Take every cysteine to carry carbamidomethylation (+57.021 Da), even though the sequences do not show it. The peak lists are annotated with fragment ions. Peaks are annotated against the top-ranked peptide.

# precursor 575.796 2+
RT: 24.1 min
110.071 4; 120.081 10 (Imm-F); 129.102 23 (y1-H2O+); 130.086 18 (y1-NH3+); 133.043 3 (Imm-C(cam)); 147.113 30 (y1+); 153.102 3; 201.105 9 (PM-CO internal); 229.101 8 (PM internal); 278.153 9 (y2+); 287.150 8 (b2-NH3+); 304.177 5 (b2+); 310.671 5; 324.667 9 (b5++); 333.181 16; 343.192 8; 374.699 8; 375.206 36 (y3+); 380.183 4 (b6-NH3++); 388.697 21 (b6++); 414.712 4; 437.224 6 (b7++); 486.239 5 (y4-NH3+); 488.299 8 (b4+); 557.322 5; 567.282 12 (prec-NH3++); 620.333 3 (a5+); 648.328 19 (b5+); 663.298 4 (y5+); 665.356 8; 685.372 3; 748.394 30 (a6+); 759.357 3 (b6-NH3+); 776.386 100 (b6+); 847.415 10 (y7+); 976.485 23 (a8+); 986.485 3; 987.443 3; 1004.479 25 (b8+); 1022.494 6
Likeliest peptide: FRALCQPMK, 55% or FRLACQPMK, 45%
The order of two neighbouring residues is in doubt.

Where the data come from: Species listed for the study: Homo sapiens and Mus musculus. Mouse cerebellum lysed in 8 M urea, in-solution trypsin digestion, label-free nLC-ESI-MS/MS on Orbitrap Exploris 480; sacsin immunoprecipitation eluates from differentiated SH-SY5Y cells analysed on Q Exactive HF. Protease for the digest: trypsin. The data were collected using HCD fragmentation.